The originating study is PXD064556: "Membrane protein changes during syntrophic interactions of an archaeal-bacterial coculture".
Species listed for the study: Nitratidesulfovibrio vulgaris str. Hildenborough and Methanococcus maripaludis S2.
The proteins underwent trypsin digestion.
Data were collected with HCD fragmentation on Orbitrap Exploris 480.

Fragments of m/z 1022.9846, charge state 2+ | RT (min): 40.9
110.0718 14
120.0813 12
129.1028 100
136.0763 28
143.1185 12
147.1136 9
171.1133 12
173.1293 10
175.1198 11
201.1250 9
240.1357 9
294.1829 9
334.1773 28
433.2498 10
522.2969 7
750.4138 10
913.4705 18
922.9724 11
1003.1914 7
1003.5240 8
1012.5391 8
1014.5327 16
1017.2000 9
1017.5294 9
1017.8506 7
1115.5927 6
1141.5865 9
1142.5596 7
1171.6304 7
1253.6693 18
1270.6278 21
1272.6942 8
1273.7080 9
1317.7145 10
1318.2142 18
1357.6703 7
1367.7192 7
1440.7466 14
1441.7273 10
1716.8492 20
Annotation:
y1 +K 147.1136
y2 +F 294.1829
y4 +DL 522.2969
y6 +DL 750.4138
y7 +Y 913.4705
y8 +V 1012.5391
y9 +E 1141.5865
y10 +E 1270.6278
y12 +GI 1440.7466
y1-18 129.1028
imm. F 120.0813
imm. Y 136.0763
Candidates:
1. ASAGGGGM[+15.9949]GIEEVYDLDLFK (0.90)
Molecular formula: C89H137N21O32S | Calculated monoisotopic mass: 2043.9459 Da | Precursor mass error: +4.3 ppm | Intensity explained: 44% | Backbone bonds with an ion: 9 of 19 | Protein match: biotin carboxylase (DVU_2226, Q729X1) | Residues: 174-193